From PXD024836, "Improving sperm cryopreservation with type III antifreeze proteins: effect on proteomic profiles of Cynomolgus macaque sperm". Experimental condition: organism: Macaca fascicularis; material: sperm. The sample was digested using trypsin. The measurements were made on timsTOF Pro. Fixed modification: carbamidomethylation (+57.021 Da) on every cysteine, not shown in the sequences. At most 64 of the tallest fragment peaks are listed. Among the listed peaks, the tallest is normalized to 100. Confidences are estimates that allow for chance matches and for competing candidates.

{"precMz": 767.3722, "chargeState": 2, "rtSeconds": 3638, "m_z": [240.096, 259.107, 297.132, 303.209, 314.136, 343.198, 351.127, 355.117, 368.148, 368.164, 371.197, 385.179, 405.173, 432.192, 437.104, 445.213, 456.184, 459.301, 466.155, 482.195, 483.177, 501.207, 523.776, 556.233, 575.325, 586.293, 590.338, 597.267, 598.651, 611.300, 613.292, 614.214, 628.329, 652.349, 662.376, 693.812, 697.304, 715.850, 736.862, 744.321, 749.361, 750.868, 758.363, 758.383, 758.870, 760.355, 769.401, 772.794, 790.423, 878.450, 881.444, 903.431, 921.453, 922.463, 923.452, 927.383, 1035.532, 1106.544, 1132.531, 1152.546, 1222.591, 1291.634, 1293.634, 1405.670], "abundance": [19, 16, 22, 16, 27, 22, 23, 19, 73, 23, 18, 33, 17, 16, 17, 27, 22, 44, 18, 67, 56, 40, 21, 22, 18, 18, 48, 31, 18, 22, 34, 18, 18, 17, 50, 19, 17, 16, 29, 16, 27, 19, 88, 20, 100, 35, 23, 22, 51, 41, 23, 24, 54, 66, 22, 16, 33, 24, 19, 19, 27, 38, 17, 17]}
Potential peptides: {"QNAADIMEAMLK[+43.0058]R": 0.90}
Modifications: carbamylation on K12
Calculated mass: 1532.7439 Da
Mass error: -9.2 ppm
Intensity explained: 41%
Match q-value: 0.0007
Precursor neutral mass: 1532.730 Da
Residues the ladder does not order: D5-I6, E8-A9, L11-R13
Ion assignments:
* 368.148 = b4-NH3+
* 385.179 = b4+
* 459.301 = y3+
* 482.195 = b5-H2O+
* 483.177 = b5-NH3+
* 590.338 = y4+
* 613.292 = b6+
* 744.321 = b7+
* 758.363 = precursor-H2O++
* 758.870 = precursor-NH3++
* 790.423 = y6+
* 903.431 = y7-H2O+
* 921.453 = y7+
* 927.383 = b9-NH3+
* 1132.531 = y9-NH3+
* 1291.634 = y11+
* 1405.670 = y12+